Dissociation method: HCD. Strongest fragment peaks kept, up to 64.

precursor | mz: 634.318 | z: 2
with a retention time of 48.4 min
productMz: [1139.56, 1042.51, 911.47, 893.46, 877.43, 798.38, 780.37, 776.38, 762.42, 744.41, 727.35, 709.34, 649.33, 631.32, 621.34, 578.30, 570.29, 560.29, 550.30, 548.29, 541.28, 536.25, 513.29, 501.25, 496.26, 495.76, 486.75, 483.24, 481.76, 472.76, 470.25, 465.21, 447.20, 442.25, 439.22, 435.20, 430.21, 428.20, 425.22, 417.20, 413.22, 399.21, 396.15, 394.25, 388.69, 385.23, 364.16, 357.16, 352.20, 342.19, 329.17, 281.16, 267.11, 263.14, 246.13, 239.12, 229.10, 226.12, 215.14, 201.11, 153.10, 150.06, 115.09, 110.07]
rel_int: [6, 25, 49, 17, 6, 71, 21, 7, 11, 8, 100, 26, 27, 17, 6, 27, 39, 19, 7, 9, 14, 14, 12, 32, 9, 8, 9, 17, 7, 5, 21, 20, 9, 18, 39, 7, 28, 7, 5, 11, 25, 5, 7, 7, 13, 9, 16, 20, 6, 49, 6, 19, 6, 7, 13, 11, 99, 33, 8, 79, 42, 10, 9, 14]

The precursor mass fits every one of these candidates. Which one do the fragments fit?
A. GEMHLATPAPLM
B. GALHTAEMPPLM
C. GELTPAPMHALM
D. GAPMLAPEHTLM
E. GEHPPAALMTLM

D (GAPMLAPEHTLM). Matches among the b and y ions: 3 for A, 4 for B, 3 for C, 13 for D and 3 for E.

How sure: 99%
Ion assignments:
| m/z | ion |
|---|---|
| 110.07 | immonium H |
| 150.06 | y1 |
| 226.12 | b3 |
| 263.14 | y2 |
| 329.17 | a4 |
| 342.19 | int(PML) |
| 352.20 | int(HTL) |
| 357.16 | b4 |
| 364.16 | int(PEH) |
| 413.22 | int(APML) |
| 435.20 | int(APEH) |
| 442.25 | a5 |
| 465.21 | int(PEHT) |
| 470.25 | b5 |
| 483.24 | y4-H2O |
| 501.25 | y4 |
| 513.29 | a6 |
| 541.28 | b6 |
| 570.29 | y10++ |
| 578.30 | int(PEHTL) |
| 709.34 | y6-H2O |
| 727.35 | y6 |
| 780.37 | y7-H2O |
| 798.38 | y7 |
| 893.46 | y8-H2O |
| 911.47 | y8 |
| 1042.51 | y9 |
| 1139.56 | y10 |